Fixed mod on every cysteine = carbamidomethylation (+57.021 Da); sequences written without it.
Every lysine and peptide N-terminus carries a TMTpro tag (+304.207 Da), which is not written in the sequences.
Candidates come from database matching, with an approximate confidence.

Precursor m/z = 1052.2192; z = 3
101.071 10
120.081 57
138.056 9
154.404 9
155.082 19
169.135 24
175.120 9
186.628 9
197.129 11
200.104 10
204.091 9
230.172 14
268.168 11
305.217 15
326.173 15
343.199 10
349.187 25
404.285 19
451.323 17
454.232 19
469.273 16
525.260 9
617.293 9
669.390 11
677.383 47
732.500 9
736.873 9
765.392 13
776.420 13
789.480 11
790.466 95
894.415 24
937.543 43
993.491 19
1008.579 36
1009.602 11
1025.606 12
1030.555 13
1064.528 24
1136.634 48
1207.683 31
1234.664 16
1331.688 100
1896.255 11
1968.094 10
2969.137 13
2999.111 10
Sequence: VSGELFAQAPVEQYPGIAVETVTDSSR, secure, 99%
Mods: only the fixed ones | Molecular formula: C133[13C]7H221N33[15N]2O47 | Theoretical neutral mass: 3153.6155 Da | Precursor error: +6.4 ppm | Bond coverage: 12 of 26 | Source protein: Adaptin ear-binding coat-associated protein 1 (Necap1, Q9CR95) | Organism: Mus musculus
Ions assigned:
101.071 10 immonium Q
120.081 57 immonium F
138.056 9 ?
154.404 9 ?
155.082 19 internal PG
169.135 24 internal PV-CO
175.120 9 y1
186.628 9 ?
197.129 11 internal PV
200.104 10 internal AQ
204.091 9 ?
230.172 14 ?
268.168 11 internal APV
305.217 15 intact tag
326.173 15 internal PVE
343.199 10 ?
349.187 25 y3
404.285 19 b1
451.323 17 ?
454.232 19 internal PVEQ
469.273 16 ?
525.260 9 ?
617.293 9 internal PVEQY
669.390 11 ?
677.383 47 b4
732.500 9 ?
736.873 9 ?
765.392 13 ?
776.420 13 ?
789.480 11 ?
790.466 95 b5
894.415 24 y8
937.543 43 b6
993.491 19 y9
1008.579 36 b7
1009.602 11 ?
1025.606 12 ?
1030.555 13 ?
1064.528 24 y10
1136.634 48 b8
1207.683 31 ?
1234.664 16 ?
1331.688 100 y13
1896.255 11 ?
1968.094 10 ?
2969.137 13 ?
2999.111 10 ?

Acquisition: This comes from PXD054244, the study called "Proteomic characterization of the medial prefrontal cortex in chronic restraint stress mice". Organism(s): Mus musculus. Experimental condition: material: medial prefrontal cortex. Cleavage enzyme: trypsin. Source instrument: Orbitrap Fusion Lumos.